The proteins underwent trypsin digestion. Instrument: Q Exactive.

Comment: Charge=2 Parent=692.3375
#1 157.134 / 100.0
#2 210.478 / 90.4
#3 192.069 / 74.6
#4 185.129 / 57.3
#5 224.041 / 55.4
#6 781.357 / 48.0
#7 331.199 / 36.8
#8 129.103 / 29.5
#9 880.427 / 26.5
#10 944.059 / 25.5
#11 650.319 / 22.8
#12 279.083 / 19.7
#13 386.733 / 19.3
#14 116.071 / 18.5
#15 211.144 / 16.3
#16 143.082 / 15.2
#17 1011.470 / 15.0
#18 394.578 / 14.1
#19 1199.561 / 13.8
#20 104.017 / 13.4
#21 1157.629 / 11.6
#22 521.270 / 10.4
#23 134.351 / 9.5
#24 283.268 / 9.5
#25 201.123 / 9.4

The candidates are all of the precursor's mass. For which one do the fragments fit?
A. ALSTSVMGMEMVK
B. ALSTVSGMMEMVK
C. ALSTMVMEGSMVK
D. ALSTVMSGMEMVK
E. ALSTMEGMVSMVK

Choice C, ALSTMVMEGSMVK. Count of matched b and y ions: 3 for A, 3 for B, 6 for C, 4 for D and 4 for E.

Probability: 99%
Annotation: 129.103 y1-H2O+; 157.134 a2+; 185.129 b2+; 521.270 y5+; 650.319 y6+; 781.357 y7+; 880.427 y8+; 1011.470 y9+